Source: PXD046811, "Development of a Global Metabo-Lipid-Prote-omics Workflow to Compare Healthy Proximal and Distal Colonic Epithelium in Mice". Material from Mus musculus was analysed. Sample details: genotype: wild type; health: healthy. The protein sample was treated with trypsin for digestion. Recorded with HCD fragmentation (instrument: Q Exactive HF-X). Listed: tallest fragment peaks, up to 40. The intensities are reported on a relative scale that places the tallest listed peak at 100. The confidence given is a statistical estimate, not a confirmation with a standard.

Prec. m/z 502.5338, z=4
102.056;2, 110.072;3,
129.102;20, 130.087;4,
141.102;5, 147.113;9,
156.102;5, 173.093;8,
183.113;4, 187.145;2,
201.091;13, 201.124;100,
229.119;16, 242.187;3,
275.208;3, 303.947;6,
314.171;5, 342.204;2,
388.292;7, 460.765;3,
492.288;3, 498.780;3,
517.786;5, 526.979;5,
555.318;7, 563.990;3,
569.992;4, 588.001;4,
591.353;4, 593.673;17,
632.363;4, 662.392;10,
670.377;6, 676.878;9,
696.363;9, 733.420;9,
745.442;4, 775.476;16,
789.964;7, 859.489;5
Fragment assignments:
y1: 147.113
y2: 275.208
y3: 388.292
y5: 632.363
y6: 745.442
y7: 859.489
y8(2+): 498.780
y9(2+): 555.318
y11(2+): 676.878
y12(2+): 733.420
y13(2+): 789.964
y13(3+): 526.979
y14(3+): 569.992
y15(3+): 593.673
b2: 229.119
y1-H2O: 129.102
y1-NH3: 130.087
a2: 201.124
int. IK: 242.187
int. IAE: 314.171
E immonium: 102.056
H immonium: 110.072
Peptide: DIAEIIKDIHNLEDIKK
Confidence in the match: near certain, 99%
Alternative assignments: none found
PTMs: none | Monoisotopic mass: 2006.1048 Da | Precursor mass error: +0.6 ppm | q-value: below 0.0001 | Protein match: Laminin subunit gamma-1 (Lamc1, P02468) | Protein positions: 1576-1592 | Organism: Mus musculus | Residues the ladder does not order: D1-I2, K7-D8, E13-D14